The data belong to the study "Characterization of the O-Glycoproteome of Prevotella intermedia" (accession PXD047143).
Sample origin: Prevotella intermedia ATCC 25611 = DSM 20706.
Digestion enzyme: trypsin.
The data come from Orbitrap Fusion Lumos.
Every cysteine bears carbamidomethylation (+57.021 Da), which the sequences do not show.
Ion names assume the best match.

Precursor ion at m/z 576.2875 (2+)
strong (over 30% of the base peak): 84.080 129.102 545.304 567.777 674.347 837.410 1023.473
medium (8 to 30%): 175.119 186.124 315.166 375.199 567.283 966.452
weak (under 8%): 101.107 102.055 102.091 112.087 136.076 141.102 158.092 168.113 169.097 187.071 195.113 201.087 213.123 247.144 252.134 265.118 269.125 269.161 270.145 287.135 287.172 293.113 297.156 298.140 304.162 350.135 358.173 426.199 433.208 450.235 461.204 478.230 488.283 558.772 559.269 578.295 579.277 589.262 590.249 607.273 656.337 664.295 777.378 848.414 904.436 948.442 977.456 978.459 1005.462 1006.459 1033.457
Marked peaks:
175.119 y1
304.162 y2
375.199 y3
488.283 y4
545.304 y5
674.347 y6
837.410 y7
966.452 y8
1023.473 y9
186.124 b2
315.166 b3
478.230 b4
607.273 b5
664.295 b6
777.378 b7
848.414 b8
977.456 b9
158.092 y1-NH3
287.135 y2-NH3
358.173 y3-NH3
656.337 y6-H2O
948.442 y8-H2O
1005.462 y9-H2O
168.113 b2-H2O
169.097 b2-NH3
297.156 b3-H2O
298.140 b3-NH3
461.204 b4-NH3
589.262 b5-H2O
590.249 b5-NH3
101.107 a1
287.172 a3
450.235 a4
579.277 a5
567.283 prec-H2O 2+
567.777 prec-NH3 2+
187.071 int GE
201.087 int AE
265.118 int EY-CO
293.113 int EY
350.135 int GEY
84.080 immonium K-NH3
102.055 immonium E
112.087 immonium R-NH3
136.076 immonium Y
978.459 b9 isotope
Peptide: KGEYEGLAER 99%
Molecular formula: C49H78N14O18; Precursor mass error: -1.2 ppm; Explained intensity: 84%; Backbone bonds with an ion: 9 of 9; Neutral mass: 1150.560 Da